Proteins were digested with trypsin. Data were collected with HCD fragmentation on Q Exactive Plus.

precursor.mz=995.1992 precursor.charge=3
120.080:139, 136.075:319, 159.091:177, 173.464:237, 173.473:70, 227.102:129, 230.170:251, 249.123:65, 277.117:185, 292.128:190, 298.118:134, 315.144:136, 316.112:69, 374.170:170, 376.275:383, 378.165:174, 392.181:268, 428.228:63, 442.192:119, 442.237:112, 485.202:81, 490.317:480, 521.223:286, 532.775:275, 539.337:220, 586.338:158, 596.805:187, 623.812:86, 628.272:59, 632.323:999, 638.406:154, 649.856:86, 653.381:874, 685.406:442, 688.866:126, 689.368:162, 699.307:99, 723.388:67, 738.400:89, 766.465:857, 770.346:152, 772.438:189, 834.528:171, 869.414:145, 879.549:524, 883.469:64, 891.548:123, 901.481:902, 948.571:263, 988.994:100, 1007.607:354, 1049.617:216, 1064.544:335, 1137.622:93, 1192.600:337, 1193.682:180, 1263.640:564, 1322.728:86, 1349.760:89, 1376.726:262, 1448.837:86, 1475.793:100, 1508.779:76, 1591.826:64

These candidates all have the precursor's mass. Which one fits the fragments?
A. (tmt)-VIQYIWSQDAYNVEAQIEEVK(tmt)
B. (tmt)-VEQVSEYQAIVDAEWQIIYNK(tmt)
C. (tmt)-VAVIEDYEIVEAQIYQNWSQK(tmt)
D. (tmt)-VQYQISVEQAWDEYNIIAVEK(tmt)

(tmt)-VEQVSEYQAIVDAEWQIIYNK(tmt), choice B.

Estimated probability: 99%
Interpreted peaks:
y1 376.28
y2 490.32
y3 653.38
y4 766.47
y5 879.55
y6 1007.61
y7 1193.68
y8 1322.73
y10 1508.78
b3 586.34
b4 685.41
b5 772.44
b6 901.48
b7 1064.54
b8 1192.60
b9 1263.64
b10 1376.73
b11 1475.79
b6-H2O 883.47
int(YQ) 292.13
int(WQ) 315.14
int(DAE) 316.11
int(WQI) 428.23
imm Y 136.08
imm W 159.09
cleaved tag 230.17